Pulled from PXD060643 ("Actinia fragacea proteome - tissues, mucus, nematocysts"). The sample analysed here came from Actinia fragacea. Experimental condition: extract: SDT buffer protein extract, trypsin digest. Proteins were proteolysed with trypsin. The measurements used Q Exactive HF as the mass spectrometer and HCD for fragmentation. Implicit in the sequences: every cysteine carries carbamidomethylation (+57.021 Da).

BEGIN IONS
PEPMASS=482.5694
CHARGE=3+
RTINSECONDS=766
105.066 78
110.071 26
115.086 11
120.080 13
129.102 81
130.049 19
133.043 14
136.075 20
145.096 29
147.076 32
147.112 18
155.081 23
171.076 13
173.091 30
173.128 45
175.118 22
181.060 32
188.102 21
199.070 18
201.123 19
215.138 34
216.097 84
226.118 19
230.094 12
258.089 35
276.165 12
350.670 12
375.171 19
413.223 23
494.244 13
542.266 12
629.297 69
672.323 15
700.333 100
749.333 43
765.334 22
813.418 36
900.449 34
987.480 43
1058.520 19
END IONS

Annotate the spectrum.
- imm(H), 110.071
- AT-28 internal, 145.096
- AT-18 internal, 155.081
- AT internal, 173.091
- SL-28 internal, 173.128
- y1, 175.118
- a2, 188.102
- b2-17, 199.070
- SL internal, 201.123
- b2, 216.097
- y2, 276.165
- y6(2+), 350.670
- y3, 413.223
- y9(2+), 494.244
- y4, 542.266
- y5, 629.297
- y6, 700.333
- y7, 813.418
- y8, 900.449
- y9, 987.480
- y10, 1058.520

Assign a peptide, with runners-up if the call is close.
  SQATASSLASEHTR [secure, 99%]

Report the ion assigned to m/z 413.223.
What appears at m/z 413.223 is y3, namely the last 3 residues (HTR), charge 1+.

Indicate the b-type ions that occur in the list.
b2.

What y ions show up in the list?
y1, y2, y3, y4, y5, y6, y7, y8, y9 and y10.